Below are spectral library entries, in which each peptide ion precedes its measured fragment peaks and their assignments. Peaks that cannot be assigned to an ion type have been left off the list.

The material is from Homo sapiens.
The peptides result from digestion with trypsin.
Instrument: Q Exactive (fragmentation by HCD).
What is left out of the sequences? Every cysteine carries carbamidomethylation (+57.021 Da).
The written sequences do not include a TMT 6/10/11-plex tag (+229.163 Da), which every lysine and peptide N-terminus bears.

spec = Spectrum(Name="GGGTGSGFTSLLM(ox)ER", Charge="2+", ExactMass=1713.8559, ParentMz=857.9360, data={112.09: (3, "imm(R-NH3)"), 120.08: (7, "imm(F)"), 158.09: (3, "y1-NH3"), 175.12: (18, "y1"), 230.17: (20, "cleaved tag"), 286.15: (2, "y2-H2O"), 287.14: (3, "y2-NH3"), 287.19: (4, "b1"), 304.16: (5, "y2"), 344.21: (2, "b2"), 387.20: (4, "y3-CH4SO"), 401.23: (4, "b3"), 474.29: (4, "a4"), 500.28: (3, "y4-CH4SO"), 502.28: (3, "b4"), 559.30: (5, "b5"), 618.34: (3, "a6"), 646.34: (6, "b6"), 700.40: (3, "y6-CH4SO"), 703.36: (13, "b7"), 822.43: (9, "a8"), 825.94: (100, "p-CH4SO^2"), 850.43: (13, "b8"), 923.48: (2, "a9"), 948.52: (2, "y8-CH4SO"), 951.47: (4, "b9"), 1005.54: (3, "y9-CH4SO"), 1010.51: (3, "a10"), 1020.50: (7, "b10-H2O"), 1038.51: (13, "b10"), 1092.57: (3, "y10-CH4SO"), 1123.60: (6, "a11"), 1133.58: (3, "b11-H2O"), 1149.59: (4, "y11-CH4SO"), 1151.59: (9, "b11"), 1236.68: (3, "a12"), 1250.64: (2, "y12-CH4SO"), 1264.67: (4, "b12"), 1364.68: (2, "y14-CH4SO")})
Estimated probability: 99%

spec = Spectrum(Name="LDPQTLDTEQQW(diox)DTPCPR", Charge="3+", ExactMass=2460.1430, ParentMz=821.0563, data={101.07: (3, "imm(Q)"), 175.12: (13, "y1"), 187.14: (7, "internal TL-CO"), 199.07: (5, "internal DT-H2O"), 215.14: (4, "internal TL"), 217.08: (7, "internal DT"), 226.12: (6, "internal PQ"), 230.10: (6, "internal PC-CO"), 230.17: (16, "cleaved tag"), 255.15: (18, "y2-NH3"), 258.09: (10, "internal PC"), 272.17: (27, "y2"), 312.16: (5, "internal TLD-H2O"), 315.26: (4, "a1"), 330.17: (4, "internal TLD"), 343.25: (10, "b1"), 415.18: (4, "y3-NH3"), 432.20: (4, "y3"), 458.28: (100, "b2"), 512.23: (6, "y4-NH3"), 529.26: (55, "y4"), 555.34: (6, "b3"), 601.26: (4, "y9-H2O^2"), 630.30: (42, "y5"), 655.40: (9, "a4"), 683.39: (42, "b4"), 727.32: (4, "y6-H2O"), 745.33: (12, "y6"), 756.45: (6, "a5"), 766.43: (25, "b5-H2O"), 767.42: (5, "b5-NH3"), 784.44: (26, "b5"), 869.53: (7, "a6"), 897.53: (11, "b6"), 946.37: (15, "y7-NH3"), 963.40: (15, "y7"), 1012.55: (22, "b7"), 1073.45: (4, "y8-H2O"), 1074.43: (4, "y8-NH3"), 1091.46: (15, "y8"), 1095.59: (4, "b8-H2O"), 1202.49: (10, "y9-NH3"), 1219.52: (12, "y9"), 1242.65: (4, "b9"), 1348.56: (7, "y10"), 1564.63: (5, "y12")})
Estimated probability: 90%

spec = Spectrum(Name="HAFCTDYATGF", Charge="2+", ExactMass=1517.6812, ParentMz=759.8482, data={120.08: (24, "imm(F)"), 133.04: (13, "imm(C(cam))"), 136.08: (62, "imm(Y)"), 155.08: (5, "internal AT-H2O"), 159.08: (16, "internal TG"), 166.09: (34, "y1"), 173.09: (8, "internal AT"), 217.08: (5, "internal TD"), 223.11: (22, "y2"), 230.17: (40, "cleaved tag"), 324.16: (7, "y3"), 339.24: (7, "a1"), 359.10: (8, "internal CTD-H2O"), 367.23: (38, "b1"), 377.11: (13, "internal CTD"), 410.27: (5, "a2"), 414.71: (6, "b5-H2O^2"), 438.27: (61, "b2"), 472.22: (22, "b6-H2O^2"), 481.22: (95, "b6^2"), 557.34: (10, "a3"), 585.34: (66, "b3"), 717.37: (7, "a4"), 745.37: (20, "b4"), 818.42: (5, "a5"), 828.40: (5, "b5-H2O"), 846.41: (6, "b5"), 961.44: (100, "b6"), 1096.51: (11, "a7"), 1124.50: (10, "b7")})
Estimated probability: 99%

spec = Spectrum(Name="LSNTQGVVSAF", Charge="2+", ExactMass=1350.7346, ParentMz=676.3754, data={101.07: (2, "imm(Q)"), 120.08: (10, "imm(F)"), 157.10: (2, "internal GV"), 159.08: (9, "internal SA"), 159.11: (2, "internal VS-CO"), 166.09: (24, "y1"), 169.10: (5, "internal VS-H2O"), 186.09: (2, "internal QG"), 187.11: (4, "internal VS"), 212.10: (2, "internal TQ-H2O"), 230.11: (3, "internal TQ"), 230.17: (9, "cleaved tag"), 237.12: (8, "y2"), 315.26: (3, "a1"), 343.25: (7, "b1"), 430.29: (7, "b2"), 544.33: (17, "b3"), 617.38: (5, "a4"), 627.37: (4, "b4-H2O"), 645.38: (18, "b4"), 745.44: (7, "a5"), 773.44: (23, "b5"), 802.46: (4, "a6"), 812.45: (2, "b6-H2O"), 813.43: (6, "b6-NH3"), 830.46: (100, "b6"), 901.53: (18, "a7"), 912.50: (2, "b7-NH3"), 929.53: (33, "b7"), 1000.60: (2, "a8"), 1028.59: (6, "b8"), 1097.61: (2, "b9-H2O")})
Estimated probability: 99%

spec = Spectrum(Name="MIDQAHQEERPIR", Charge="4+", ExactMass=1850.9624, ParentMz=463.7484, data={101.07: (13, "imm(Q)"), 102.06: (6, "imm(E)"), 110.07: (89, "imm(H)"), 112.09: (6, "imm(R-NH3)"), 158.09: (7, "y1-NH3"), 175.12: (53, "y1"), 181.11: (8, "internal AH-CO"), 209.10: (14, "internal AH"), 230.17: (32, "cleaved tag"), 266.13: (11, "internal HQ"), 271.18: (9, "y4^2"), 333.22: (21, "a1"), 335.70: (32, "y5^2"), 355.53: (15, "y8^3"), 361.21: (61, "b1"), 368.23: (8, "y3-NH3"), 385.26: (46, "y3"), 400.23: (8, "y6^2"), 446.30: (8, "a2"), 455.25: (10, "y7-H2O^2"), 455.74: (13, "y7-NH3^2"), 474.30: (39, "b2"), 524.27: (6, "y8-NH3^2"), 524.77: (7, "y8-NH3^2 iso1"), 532.78: (35, "y8^2"), 533.29: (39, "y8^2 iso1"), 568.30: (19, "y9^2"), 568.80: (22, "y9^2 iso1"), 589.32: (100, "b3"), 623.82: (9, "y10-NH3^2"), 653.37: (8, "y5-NH3"), 689.39: (6, "a4"), 689.84: (6, "y11^2"), 690.35: (8, "y11^2 iso1"), 717.38: (25, "b4"), 782.42: (10, "y6-NH3"), 788.42: (12, "b5"), 910.48: (11, "y7-NH3")})
Estimated probability: 99%

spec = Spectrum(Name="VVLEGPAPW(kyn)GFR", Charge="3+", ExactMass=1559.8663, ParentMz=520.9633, data={102.06: (19, "imm(E)"), 120.08: (11, "imm(F)"), 159.09: (9, "imm(W)"), 175.12: (30, "y1"), 230.17: (39, "cleaved tag"), 301.24: (15, "a1"), 329.24: (48, "b1"), 333.67: (11, "y5^2"), 379.21: (17, "y3"), 400.31: (11, "a2"), 428.31: (93, "b2"), 541.39: (68, "b3"), 552.26: (17, "y4-NH3"), 569.28: (26, "y4"), 666.34: (99, "y5"), 670.44: (43, "b4"), 709.45: (9, "b5-H2O"), 727.46: (100, "b5"), 737.37: (15, "y6"), 891.45: (10, "y8")})
Estimated probability: 90%